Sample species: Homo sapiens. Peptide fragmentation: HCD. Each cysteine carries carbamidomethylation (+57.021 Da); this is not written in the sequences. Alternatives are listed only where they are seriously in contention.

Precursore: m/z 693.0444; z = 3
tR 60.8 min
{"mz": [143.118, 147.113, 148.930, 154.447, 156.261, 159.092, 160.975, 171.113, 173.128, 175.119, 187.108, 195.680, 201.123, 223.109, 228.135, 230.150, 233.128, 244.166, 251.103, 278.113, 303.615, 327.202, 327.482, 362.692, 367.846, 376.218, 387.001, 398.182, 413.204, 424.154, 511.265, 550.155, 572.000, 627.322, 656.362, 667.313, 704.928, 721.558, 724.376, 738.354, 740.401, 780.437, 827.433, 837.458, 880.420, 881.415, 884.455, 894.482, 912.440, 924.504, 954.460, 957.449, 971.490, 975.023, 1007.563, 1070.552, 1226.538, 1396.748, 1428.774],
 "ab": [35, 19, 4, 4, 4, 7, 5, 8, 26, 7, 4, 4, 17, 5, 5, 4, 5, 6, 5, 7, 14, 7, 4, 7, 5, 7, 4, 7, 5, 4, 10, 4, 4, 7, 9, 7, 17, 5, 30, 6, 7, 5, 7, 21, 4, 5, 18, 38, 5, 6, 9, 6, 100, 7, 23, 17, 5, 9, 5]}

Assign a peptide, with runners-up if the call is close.
GIPYHIVNIVSGSLNHAASK [secure]

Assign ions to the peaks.
147.113: y1
376.218: y4
627.322: y6
740.401: y7
827.433: y8
884.455: y9
971.490: y10
1070.552: y11
1396.748: y14
171.113: b2
780.437: b7
894.482: b8
1007.563: b9
954.460: y10-NH3
143.118: a2
173.128: internal-SL-CO
187.108: internal-VS
201.123: internal-SL
228.135: internal-NI
327.202: internal-IVN
398.182: internal-PYH
511.265: internal-IPYH
724.376: internal-PYHIVN

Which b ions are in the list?
b2, b7, b8 and b9.